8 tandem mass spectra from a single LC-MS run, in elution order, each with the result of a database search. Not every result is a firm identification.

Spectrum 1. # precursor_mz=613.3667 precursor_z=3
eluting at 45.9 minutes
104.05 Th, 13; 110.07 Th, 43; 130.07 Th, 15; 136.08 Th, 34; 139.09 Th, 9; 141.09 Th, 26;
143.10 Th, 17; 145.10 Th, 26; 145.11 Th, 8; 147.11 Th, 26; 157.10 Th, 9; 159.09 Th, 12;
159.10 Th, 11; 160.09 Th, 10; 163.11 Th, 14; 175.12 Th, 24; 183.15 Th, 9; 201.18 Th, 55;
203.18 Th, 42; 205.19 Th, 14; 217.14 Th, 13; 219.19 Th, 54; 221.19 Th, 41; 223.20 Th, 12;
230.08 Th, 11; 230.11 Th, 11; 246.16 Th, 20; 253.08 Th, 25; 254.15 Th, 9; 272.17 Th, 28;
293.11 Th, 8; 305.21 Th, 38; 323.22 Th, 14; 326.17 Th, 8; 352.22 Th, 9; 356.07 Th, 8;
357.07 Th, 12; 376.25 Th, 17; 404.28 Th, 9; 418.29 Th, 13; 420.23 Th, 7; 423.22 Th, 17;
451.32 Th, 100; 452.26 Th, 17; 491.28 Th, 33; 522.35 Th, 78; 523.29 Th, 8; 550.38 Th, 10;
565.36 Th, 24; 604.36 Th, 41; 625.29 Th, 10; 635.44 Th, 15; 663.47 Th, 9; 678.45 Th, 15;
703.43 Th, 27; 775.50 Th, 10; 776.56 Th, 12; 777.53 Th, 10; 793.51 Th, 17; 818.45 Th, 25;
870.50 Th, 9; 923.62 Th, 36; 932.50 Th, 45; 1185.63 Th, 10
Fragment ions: 451.32: y1 +K[iTRAQ8plex] | 522.35: y2 +A | 635.44: y3 +I | 793.51: y5 +GT | 376.25: b1 +[iTRAQ8plex]-A | 491.28: b2 +D | 604.36: b3 +L | 703.43: b4 +V | 818.45: b5 +N[Deamidated] | 932.50: b6 +N | 775.50: y5-H2O | 1185.63: b9-H2O
Suggested sequence: [iTRAQ8plex]-ADLVN[Deamidated]NLGTIAK[iTRAQ8plex] (confidence 0.95)
Modified residues: an iTRAQ 8-plex tag on the N-terminus, deamidation on N5 and an iTRAQ 8-plex tag on K12
Observed mass: 1837.078 Da
Stretches of unproven order: G8-T9

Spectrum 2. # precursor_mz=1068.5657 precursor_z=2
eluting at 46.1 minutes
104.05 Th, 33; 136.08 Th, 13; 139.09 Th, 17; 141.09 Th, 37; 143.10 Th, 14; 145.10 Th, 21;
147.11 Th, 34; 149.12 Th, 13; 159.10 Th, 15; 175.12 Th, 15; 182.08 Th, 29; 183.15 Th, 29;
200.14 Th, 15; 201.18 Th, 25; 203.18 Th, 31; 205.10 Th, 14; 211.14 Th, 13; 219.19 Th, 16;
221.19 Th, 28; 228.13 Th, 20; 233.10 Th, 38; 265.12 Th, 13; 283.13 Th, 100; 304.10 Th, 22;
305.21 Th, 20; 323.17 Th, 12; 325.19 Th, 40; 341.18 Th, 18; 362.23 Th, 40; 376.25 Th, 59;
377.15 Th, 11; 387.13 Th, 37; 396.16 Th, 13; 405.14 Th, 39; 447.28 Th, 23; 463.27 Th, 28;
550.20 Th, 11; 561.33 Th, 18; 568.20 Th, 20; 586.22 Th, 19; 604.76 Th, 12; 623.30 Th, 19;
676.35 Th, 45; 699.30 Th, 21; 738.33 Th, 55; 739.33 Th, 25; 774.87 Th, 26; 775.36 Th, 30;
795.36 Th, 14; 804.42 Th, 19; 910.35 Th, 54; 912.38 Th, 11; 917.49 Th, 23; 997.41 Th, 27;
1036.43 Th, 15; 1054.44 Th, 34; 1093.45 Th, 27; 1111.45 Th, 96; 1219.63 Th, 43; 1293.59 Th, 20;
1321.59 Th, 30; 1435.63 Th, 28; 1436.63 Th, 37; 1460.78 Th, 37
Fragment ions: 175.12: y1 +R | 1219.63: y11 | 1460.78: y14 +GAL | 376.25: b1 +[iTRAQ8plex]-A | 447.28: b2 +A | 561.33: b3 +N | 676.35: b4 +N[Deamidated] | 804.42: b6 +GA | 917.49: b7 +L | 136.08: immonium Y
Suggested sequence: [iTRAQ8plex]-AANN[Deamidated]GALPPDLSYITSAR (confidence 0.85)
Modified residues: an iTRAQ 8-plex tag on the N-terminus and deamidation on N4
Protein match: Cytochrome c1, heme protein, mitochondrial (C7M84_004636, A0A3R7QSN8)
Position in protein: 169-186
Observed mass: 2135.117 Da
Stretches of unproven order: G5-A6, P8-A17

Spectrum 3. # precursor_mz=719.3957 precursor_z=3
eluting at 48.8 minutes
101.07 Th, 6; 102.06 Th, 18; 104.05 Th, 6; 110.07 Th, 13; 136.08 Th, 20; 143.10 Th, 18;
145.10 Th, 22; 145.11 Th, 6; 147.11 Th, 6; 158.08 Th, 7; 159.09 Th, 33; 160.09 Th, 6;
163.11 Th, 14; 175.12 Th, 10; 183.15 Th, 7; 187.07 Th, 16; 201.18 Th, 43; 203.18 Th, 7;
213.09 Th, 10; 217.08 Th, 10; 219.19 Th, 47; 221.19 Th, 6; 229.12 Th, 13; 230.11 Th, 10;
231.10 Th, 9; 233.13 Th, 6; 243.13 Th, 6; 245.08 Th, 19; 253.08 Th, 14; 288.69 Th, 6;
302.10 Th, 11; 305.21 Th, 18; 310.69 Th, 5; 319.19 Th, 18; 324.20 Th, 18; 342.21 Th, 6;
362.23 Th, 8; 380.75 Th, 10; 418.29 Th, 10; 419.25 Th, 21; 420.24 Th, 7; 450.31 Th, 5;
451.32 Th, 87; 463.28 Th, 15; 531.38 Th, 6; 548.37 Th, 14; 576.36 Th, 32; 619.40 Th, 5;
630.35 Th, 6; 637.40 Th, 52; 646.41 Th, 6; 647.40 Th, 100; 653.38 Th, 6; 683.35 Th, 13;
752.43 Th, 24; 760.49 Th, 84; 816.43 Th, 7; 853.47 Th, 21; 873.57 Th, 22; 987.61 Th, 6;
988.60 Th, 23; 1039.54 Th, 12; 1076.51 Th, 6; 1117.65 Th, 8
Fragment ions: 451.32: y1 +K[iTRAQ8plex] | 637.40: y2 +W | 752.43: y3 +D | 853.47: y4 +T | 1039.54: y6 +GE | 362.23: b1 +[iTRAQ8plex]-G | 463.28: b2 +T | 576.36: b3 +L | 647.40: b4 +A | 760.49: b5 +L | 873.57: b6 +I | 988.60: b7 +D | 1117.65: b8 +E | 310.69: y2-NH3 2+ | 548.37: a3 | 187.07: internal-EG | 213.09: internal-ET-H2O | 217.08: internal-TD | 229.12: internal-ID | 231.10: internal-ET | 245.08: internal-DE | 302.10: internal-DEG | 102.06: immonium E | 159.09: immonium W | 305.21: intact tag
Suggested sequence: [iTRAQ8plex]-GTLALIDEGETDWK[iTRAQ8plex] (confidence 0.99)
Modified residues: an iTRAQ 8-plex tag on the N-terminus and an iTRAQ 8-plex tag on K14
Protein match: Inorganic pyrophosphatase (C7M84_006569, A0A3R7PKM8)
Position in protein: 183-196
Observed mass: 2155.165 Da
Stretches of unproven order: G9-E10

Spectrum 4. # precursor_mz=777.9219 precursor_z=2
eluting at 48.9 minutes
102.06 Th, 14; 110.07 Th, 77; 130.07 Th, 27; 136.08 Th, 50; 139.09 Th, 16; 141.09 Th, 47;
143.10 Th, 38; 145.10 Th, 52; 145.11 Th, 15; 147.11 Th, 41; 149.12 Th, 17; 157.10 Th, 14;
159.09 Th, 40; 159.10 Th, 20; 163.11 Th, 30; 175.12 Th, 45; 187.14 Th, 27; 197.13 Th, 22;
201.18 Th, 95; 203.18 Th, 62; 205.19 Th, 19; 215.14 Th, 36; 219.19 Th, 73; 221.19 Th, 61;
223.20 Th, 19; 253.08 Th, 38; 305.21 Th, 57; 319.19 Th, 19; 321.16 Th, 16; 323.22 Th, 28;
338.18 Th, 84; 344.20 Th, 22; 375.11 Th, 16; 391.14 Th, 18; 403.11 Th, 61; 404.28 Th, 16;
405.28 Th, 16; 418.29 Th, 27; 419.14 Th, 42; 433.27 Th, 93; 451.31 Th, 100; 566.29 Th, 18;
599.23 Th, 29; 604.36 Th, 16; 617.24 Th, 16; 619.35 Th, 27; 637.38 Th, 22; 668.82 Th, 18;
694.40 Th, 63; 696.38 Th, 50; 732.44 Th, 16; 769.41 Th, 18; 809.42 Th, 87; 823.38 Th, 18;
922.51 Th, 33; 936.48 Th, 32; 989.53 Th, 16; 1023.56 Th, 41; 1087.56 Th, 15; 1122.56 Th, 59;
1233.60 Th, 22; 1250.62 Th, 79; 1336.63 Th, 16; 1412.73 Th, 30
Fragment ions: 338.18: y2 +RY | 566.29: y4 +ID | 823.38: y6 +QE | 936.48: y7 +L | 1122.56: y8 +W | 433.27: b1 +[iTRAQ8plex]-Q | 619.35: b2 +W | 732.44: b3 +L | 989.53: b5 +QE | 321.16: y2-NH3 | 405.28: a1 | 769.41: precursor-NH3 2+ | 102.06: immonium E | 136.08: immonium Y | 159.09: immonium W
Suggested sequence: [iTRAQ8plex]-QWLQEIDRY (confidence 0.90)
Modified residues: an iTRAQ 8-plex tag on the N-terminus
Observed mass: 1553.829 Da
Stretches of unproven order: Q4-E5, I6-D7, R8-Y9

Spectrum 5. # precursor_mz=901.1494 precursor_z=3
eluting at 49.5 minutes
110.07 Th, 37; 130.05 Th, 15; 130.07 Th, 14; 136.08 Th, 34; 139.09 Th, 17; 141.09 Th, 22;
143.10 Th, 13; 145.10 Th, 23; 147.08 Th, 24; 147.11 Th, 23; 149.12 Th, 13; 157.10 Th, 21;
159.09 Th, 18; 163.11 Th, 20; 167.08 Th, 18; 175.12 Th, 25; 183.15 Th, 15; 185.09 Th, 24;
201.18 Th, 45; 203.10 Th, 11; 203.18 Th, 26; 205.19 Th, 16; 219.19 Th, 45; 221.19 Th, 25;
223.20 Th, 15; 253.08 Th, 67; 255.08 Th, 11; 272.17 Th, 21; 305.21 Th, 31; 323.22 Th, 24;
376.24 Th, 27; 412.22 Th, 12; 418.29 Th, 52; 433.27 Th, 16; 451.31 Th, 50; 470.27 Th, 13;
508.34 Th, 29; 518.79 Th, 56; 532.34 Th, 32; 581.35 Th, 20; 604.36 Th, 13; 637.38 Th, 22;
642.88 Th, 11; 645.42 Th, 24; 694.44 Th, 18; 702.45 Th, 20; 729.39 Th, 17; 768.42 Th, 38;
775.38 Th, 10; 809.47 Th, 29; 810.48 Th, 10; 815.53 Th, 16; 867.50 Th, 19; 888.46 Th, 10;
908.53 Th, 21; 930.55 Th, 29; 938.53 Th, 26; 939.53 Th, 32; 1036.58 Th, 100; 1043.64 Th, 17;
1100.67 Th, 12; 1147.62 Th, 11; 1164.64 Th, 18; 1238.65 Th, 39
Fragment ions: 451.31: y1 +K[iTRAQ8plex] | 508.34: y2 +G | 637.38: y3 +E | 768.42: y4 +M | 867.50: y5 +V | 938.53: y6 +A | 433.27: b2 +[iTRAQ8plex]-GA | 532.34: b3 +V | 645.42: b4 +I | 702.45: b5 +G | 815.53: b6 +I | 930.55: b7 +D | 1043.64: b8 +L | 1100.67: b9 +G
Suggested sequence: [iTRAQ8plex]-GAVIGIDLGTTN[Deamidated]SC[Carbamidomethyl]VAVMEGK[iTRAQ8plex] (confidence 0.70) / [iTRAQ8plex]-GAVIGIDLGTTNSC[Carbamidomethyl]VAVMEGK[iTRAQ8plex] at M+1 (confidence 0.20)
Deamidation and a 13C precursor both add about 1 Da.
Observed mass: 2700.426 Da

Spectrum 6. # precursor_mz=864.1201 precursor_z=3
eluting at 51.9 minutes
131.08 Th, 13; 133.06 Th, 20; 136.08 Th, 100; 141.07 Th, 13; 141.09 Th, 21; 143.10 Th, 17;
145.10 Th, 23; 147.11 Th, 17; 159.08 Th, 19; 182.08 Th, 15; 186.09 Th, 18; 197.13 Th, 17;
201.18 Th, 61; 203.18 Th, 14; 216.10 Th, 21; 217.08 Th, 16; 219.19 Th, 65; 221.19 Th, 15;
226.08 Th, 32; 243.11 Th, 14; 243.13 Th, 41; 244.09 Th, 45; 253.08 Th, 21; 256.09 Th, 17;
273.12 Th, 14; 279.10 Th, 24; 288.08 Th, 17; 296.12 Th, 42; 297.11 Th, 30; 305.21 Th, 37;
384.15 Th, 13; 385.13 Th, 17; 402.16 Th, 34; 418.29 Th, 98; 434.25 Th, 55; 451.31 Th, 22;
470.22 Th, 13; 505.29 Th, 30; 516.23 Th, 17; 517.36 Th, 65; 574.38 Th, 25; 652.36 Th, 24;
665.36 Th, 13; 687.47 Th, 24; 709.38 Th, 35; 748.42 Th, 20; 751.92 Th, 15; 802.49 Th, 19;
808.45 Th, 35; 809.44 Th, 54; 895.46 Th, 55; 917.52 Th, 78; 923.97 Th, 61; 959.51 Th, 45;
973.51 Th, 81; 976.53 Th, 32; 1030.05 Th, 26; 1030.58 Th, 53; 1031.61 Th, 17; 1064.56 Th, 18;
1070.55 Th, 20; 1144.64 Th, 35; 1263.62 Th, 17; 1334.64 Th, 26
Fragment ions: 434.25: b1 +[iTRAQ8plex]-E | 505.29: b2 +A | 652.36: b3 +F | 709.38: b4 +G | 808.45: b5 +V | 1070.55: b7 +FD | 751.92: b8 2+ +K[iTRAQ8plex] | 809.44: b9 2+ +D | 243.13: y2-H2O | 516.23: y5-NH3 | 1064.56: b15-NH3 2+ | 273.12: internal-SAN | 402.16: internal-SANE
Suggested sequence: [iTRAQ8plex]-EAFGVFDK[iTRAQ8plex]DGNGVISANEL (confidence 0.85)
Modified residues: an iTRAQ 8-plex tag on the N-terminus and an iTRAQ 8-plex tag on K8
Protein match: Putative calmodulin-like (C7M84_000573, A0A3R7MMB8)
Position in protein: 426-444
Observed mass: 2589.338 Da
Stretches of unproven order: F6-D7, G10-L19

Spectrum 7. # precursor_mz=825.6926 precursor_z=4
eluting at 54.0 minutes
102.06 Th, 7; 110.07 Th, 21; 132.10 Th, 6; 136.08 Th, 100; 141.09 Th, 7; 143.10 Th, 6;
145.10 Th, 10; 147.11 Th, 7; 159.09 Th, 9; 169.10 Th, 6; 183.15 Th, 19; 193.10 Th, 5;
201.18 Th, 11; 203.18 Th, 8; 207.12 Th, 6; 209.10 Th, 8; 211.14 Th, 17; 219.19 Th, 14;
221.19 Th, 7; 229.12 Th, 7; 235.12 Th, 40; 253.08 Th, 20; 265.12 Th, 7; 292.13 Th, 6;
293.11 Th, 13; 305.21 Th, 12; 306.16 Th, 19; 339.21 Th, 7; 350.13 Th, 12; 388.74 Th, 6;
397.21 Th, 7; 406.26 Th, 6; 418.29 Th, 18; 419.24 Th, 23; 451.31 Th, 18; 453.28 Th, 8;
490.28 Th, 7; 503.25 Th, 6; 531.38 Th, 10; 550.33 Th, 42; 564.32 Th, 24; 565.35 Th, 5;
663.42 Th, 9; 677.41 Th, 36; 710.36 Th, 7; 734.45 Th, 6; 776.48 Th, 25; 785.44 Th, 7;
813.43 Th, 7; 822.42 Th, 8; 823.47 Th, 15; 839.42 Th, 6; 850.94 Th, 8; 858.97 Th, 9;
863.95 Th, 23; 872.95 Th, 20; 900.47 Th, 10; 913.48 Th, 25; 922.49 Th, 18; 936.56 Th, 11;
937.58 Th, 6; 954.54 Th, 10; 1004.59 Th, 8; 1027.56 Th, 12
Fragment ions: 132.10: y1 +L | 453.28: y4 +HAI | 550.33: y5 +P | 663.42: y6 +L | 734.45: y7 +A | 954.54: y9 +GY | 406.26: b1 +[iTRAQ8plex]-T | 564.32: b3 +TG | 677.41: b4 +I | 776.48: b5 +V | 1004.59: b7 +LD | 822.42: b14 2+ | 872.95: b15 2+ +T | 922.49: b16 2+ +V | 1027.56: b18 2+ +PI | 813.43: b14-H2O 2+ | 863.95: b15-H2O 2+ | 913.48: b16-H2O 2+ | 183.15: internal-PI-CO | 207.12: internal-PH-CO | 209.10: internal-HA | 211.14: internal-PI | 229.12: internal-LD | 235.12: internal-PH | 265.12: internal-YE-CO | 292.13: internal-GYA | 293.11: internal-YE | 306.16: internal-PHA | 350.13: internal-YEG | 419.24: internal-ALPH | 503.25: internal-PIYE | 102.06: immonium E | 110.07: immonium H | 136.08: immonium Y
Suggested sequence: [iTRAQ8plex]-TTGIVLDSGDGVSHTVPIYEGYALPHAIL (confidence 0.99)
Modified residues: an iTRAQ 8-plex tag on the N-terminus
Observed mass: 3298.741 Da
Stretches of unproven order: T2-G3, L6-D7, S8-H14, P17-I18, Y19-E20, G21-Y22, H26-I28

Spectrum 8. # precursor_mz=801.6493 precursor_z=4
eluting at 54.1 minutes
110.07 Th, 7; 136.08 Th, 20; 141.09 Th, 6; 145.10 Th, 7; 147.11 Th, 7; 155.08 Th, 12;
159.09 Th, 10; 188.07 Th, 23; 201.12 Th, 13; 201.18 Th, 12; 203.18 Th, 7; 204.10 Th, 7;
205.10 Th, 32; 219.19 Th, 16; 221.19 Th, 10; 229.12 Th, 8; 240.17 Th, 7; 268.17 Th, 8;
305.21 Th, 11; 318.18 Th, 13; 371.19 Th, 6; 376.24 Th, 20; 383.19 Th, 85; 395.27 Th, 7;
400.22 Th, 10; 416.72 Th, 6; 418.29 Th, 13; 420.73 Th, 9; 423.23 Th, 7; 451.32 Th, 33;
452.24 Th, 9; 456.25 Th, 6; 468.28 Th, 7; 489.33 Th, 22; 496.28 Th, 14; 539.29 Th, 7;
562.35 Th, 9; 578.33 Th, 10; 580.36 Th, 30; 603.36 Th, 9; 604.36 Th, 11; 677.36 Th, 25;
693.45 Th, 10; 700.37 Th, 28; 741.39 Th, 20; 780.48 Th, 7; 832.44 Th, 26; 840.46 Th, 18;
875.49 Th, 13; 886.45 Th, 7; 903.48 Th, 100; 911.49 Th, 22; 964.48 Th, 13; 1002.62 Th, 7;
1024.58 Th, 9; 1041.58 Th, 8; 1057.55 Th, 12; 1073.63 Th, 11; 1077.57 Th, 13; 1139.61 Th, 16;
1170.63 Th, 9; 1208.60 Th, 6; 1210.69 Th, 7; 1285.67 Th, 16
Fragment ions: 451.32: y1 +K[iTRAQ8plex] | 418.29: b1 +[iTRAQ8plex]-L | 578.33: b2 +C[Carbamidomethyl] | 741.39: b3 +Y | 840.46: b4 +V | 911.49: b5 +A | 1024.58: b6 +L | 1139.61: b7 +D | 136.08: immonium Y
Suggested sequence: [iTRAQ8plex]-LC[Carbamidomethyl]YVALDFEN[Deamidated]EM[Oxidation]SQAAVSSSLDK[iTRAQ8plex] at M+1 (confidence 0.70) / [iTRAQ8plex]-LC[Carbamidomethyl]YVALDFENEM[Oxidation]SQ[Deamidated]AAVSSSLDK[iTRAQ8plex] at M+1 (confidence 0.15)
Protein match: Cardiac muscle actin (C7M84_012595, A0A2H4V3C1)
Position in protein: 217-239
Observed mass: 3202.568 Da (M+1 peak)

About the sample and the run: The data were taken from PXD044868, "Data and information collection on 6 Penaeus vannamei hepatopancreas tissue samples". The sample originates from Penaeus vannamei. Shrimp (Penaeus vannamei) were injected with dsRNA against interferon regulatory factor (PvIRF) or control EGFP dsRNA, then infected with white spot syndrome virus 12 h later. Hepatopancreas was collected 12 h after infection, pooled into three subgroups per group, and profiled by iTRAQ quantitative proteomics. Recorded for this sample: material: hepatopancreas; treatment: white spot syndrome virus infection; time: 12 h post infection. Protein digestion was performed with trypsin. Spectra were acquired on Q Exactive HF.